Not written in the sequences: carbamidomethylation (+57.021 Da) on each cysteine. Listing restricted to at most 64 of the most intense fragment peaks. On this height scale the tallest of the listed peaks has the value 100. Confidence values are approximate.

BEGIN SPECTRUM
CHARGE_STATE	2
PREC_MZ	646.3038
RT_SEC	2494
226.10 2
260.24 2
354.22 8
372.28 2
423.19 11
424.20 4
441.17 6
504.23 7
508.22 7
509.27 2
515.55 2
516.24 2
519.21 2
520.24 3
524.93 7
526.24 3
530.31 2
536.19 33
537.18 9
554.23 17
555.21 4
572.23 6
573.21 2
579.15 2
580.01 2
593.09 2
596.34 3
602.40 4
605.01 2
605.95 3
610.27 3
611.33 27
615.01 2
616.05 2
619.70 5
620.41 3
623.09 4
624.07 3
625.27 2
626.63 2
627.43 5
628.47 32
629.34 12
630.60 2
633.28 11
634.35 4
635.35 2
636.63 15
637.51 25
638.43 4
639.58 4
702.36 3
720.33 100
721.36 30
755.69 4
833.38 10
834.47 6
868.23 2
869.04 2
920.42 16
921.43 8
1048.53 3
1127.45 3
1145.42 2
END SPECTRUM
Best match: ENQSISEDEIK [0.99]
Chemical formula: C52H86N14O24
Residues whose order the peaks leave open: E1-N2, D8-E9
Fragment assignments: 260.24 (y2+), 504.23 (y4+), 633.28 (y5+), 720.33 (y6+), 833.38 (y7+), 920.42 (y8+), 1048.53 (y9+), 572.23 (b5+), 1145.42 (b10+), 702.36 (y6-H2O+), 226.10 (b2-H2O+), 354.22 (b3-H2O+), 441.17 (b4-H2O+), 554.23 (b5-H2O+), 1127.45 (b10-H2O+), 637.51 (prec-H2O++), 573.21 (b5+ isotope), 634.35 (y5+ isotope), 721.36 (y6+ isotope), 834.47 (y7+ isotope), 921.43 (y8+ isotope)

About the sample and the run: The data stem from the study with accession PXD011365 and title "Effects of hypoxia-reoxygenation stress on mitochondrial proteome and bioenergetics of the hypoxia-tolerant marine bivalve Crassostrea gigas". The sample material stems from Magallana gigas. Sample details: material: gill mitochondria; extract: phosphoprotein-enriched mitochondrial proteins. Protease: trypsin. Fragmentation: CID. MS2 resolution: low (0.5 m/z tolerance).